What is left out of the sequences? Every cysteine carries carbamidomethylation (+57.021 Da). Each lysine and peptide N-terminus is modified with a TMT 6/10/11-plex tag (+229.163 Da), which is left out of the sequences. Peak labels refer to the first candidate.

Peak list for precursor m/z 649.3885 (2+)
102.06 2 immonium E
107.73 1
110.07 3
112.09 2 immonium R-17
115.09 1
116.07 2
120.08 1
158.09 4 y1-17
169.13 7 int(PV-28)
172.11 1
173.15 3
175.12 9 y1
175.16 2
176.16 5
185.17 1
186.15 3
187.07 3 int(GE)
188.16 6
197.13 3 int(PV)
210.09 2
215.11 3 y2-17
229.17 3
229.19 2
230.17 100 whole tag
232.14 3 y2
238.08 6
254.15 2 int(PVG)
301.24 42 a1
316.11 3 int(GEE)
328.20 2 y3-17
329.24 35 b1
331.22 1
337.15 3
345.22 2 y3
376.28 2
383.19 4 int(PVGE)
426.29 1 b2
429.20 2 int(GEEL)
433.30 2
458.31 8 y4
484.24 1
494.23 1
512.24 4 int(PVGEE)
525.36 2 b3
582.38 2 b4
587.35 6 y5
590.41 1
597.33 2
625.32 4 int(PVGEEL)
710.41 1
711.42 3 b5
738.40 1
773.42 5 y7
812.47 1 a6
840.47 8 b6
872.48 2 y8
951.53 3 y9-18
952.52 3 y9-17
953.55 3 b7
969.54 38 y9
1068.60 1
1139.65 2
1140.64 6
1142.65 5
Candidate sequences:
1. VPVGEELLGR, 99%
Molecular formula: C55[13C]4H101N14[15N]O17 | Monoisotopic mass: 1296.7604 Da | Precursor error: +1.5 ppm | Backbone bonds with an ion: 9 of 9 | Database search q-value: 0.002 | Neutral mass: 1296.762 Da

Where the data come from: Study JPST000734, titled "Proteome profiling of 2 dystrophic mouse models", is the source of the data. organism=Mus musculus. Recorded for this sample: strain: C57BL/6 background; material: tibialis anterior muscle; health: mixed: healthy and Duchenne muscular dystrophy models; multiplexed genotypes: wild type, mdx, mdx52 (3 mice each); fraction: IEF fraction 49. Digestion protease: trypsin. The peptide ions were fragmented by HCD; the mass spectrometer was Q Exactive.